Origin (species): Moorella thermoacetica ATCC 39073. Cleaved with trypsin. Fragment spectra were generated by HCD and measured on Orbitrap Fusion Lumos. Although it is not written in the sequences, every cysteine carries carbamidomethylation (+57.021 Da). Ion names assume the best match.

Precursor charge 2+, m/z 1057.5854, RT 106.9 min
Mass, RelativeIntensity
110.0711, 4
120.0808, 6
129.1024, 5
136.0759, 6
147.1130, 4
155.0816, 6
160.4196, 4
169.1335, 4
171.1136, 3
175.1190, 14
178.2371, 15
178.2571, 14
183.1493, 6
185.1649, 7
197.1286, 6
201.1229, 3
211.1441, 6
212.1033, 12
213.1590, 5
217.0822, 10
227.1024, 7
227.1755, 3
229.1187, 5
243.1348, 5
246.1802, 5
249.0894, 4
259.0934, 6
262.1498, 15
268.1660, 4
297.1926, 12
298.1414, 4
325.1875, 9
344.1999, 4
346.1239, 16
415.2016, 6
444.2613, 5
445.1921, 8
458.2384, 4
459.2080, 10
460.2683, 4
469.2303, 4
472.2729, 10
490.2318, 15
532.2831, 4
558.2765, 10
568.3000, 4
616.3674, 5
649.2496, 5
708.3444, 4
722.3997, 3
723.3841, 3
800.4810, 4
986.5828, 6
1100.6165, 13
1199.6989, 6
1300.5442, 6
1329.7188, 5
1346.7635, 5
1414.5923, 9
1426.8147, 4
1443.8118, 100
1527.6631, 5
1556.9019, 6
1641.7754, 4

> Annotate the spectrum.
175.1190  y1+ +R
460.2683  y3+ +WV
616.3674  y5+ +GV
800.4810  y7+ +AL
986.5828  y9+ +SV
1100.6165  y10+ +N
1199.6989  y11+ +V
1346.7635  y12+ +F
1443.8118  y13+ +P
722.3997  y13++
1556.9019  y14+ +I
213.1590  b2+ +IV
558.2765  b5+ +SEE
1329.7188  y12-NH3+
185.1649  a2+
344.1999  PFV internal
346.1239  SEE internal
445.1921  VSEE internal
458.2384  PFVN internal
459.2080  SEEI internal
469.2303  EEIP internal
120.0808  immonium F

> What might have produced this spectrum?
IVSEEIPFVNSVALGVWVR (almost certain, 99%)